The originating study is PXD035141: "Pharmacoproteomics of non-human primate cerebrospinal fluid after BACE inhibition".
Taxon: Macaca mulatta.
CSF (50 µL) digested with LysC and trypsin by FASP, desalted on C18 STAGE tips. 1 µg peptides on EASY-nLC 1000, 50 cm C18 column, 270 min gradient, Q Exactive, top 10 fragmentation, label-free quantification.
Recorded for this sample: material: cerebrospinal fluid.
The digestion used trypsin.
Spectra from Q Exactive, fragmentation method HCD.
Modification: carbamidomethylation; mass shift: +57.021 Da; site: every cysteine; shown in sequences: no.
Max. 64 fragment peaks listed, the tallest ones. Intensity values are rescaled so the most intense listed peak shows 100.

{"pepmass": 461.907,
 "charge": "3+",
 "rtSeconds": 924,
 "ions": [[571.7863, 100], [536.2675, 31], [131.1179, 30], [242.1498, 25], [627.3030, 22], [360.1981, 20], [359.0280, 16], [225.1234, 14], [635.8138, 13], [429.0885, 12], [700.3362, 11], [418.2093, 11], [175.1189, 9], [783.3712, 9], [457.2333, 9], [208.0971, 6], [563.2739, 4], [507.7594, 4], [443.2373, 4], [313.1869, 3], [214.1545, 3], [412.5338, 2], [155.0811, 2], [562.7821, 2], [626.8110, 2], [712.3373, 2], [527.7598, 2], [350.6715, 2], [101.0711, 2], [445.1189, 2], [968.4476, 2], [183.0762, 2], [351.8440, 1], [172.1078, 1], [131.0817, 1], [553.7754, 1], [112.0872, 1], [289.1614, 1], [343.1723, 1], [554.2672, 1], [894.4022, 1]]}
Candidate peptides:
#1 LQAGTGRPQDANR | 99%
Modifications: none; Formula: C55H94N22O20; Monoisotopic mass: 1382.7015 Da; Explained intensity: 73%; Bonds covered: 9 of 12; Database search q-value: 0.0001; Observed mass: 1382.699 Da; Stretches of unproven order: G6-R7, P8-D10
Annotated peaks: 101.0711 immonium Q; 112.0872 immonium R-NH3; 175.1189 y_1; 214.1545 a_2; 225.1234 b_2-NH3; 242.1498 b_2; 289.1614 y_2; 313.1869 b_3; 343.1723 y_3-NH3; 350.6715 y_6^2+; 360.1981 y_3; 457.2333 y_8^2+; 507.7594 y_9^2+; 527.7598 y_10-NH3^2+; 536.2675 y_10^2+; 562.7821 y_11-H2O^2+; 563.2739 y_11-NH3^2+; 571.7863 y_11^2+; 626.8110 y_12-H2O^2+; 627.3030 y_12-NH3^2+; 635.8138 y_12^2+; 700.3362 y_6